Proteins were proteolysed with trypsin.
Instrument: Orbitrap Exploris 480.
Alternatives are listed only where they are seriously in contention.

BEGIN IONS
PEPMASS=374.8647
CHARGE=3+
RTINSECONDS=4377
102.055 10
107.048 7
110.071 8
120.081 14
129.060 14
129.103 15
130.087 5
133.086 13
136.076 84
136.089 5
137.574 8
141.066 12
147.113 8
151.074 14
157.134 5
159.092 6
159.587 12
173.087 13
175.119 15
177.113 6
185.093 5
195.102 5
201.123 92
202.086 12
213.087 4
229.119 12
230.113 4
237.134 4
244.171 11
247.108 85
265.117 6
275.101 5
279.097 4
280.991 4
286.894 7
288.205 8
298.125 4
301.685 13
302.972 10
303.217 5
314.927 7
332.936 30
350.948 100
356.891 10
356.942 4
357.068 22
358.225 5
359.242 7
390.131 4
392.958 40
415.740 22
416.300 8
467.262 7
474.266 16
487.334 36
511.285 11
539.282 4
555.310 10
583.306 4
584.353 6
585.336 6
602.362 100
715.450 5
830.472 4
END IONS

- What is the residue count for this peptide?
  Residue count: 9.

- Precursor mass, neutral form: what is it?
  1121.572 Da; that is (m/z − 1.00728) times 3.

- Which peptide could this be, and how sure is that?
  EYDIDALRK, 0.99

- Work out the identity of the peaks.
  - 602.362: y5
- 136.076: imm(Y)
- 487.334: y4
- 415.740: y7^2+
- 129.103: y1-18
- 301.685: y5^2+
- 244.171: y4^2+
- 102.055: a1
- 147.113: y1
- 416.300: y3
- 265.117: a2
- 584.353: y5-18
- 585.336: y5-17
- 715.450: y6
- 303.217: y2
- 358.225: y6^2+
- 275.101: b2-18
- 130.087: y1-17
- 830.472: y7
- 390.131: b3-18